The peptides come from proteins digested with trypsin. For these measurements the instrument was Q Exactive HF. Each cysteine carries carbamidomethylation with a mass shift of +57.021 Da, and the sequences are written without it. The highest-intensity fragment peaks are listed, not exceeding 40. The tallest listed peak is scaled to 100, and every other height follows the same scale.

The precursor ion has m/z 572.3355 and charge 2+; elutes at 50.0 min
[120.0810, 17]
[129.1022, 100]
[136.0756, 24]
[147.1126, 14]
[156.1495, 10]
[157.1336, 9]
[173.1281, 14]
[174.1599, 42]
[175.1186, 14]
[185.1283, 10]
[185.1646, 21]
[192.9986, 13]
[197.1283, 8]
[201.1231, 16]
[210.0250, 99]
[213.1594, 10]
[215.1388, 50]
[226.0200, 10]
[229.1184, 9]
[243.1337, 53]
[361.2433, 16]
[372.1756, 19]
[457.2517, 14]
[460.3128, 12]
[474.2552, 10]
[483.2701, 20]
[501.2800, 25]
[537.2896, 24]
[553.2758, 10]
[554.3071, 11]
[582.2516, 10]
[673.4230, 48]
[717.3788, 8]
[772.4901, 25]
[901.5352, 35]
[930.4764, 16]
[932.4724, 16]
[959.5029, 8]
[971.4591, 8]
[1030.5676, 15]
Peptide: LEEVGGVVTLK
Estimated probability: 99%
Also possible: none in contention
Mods: none; Molecular formula: C51H90N12O17; Precursor mass error: +1.5 ppm; Cleavages seen: 7 of 10; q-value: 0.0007; From protein: Large ribosomal subunit protein bL12 (rplL, Q88YW7); Residues: 112-122; Neutral mass: 1142.656 Da; Residues the ladder does not order: G5-V7, T9-L10
Assigned peaks:
147.1126: y1
361.2433: y3
460.3128: y4
673.4230: y7
772.4901: y8
901.5352: y9
1030.5676: y10
243.1337: b2
372.1756: b3
129.1022: y1-H2O
215.1388: a2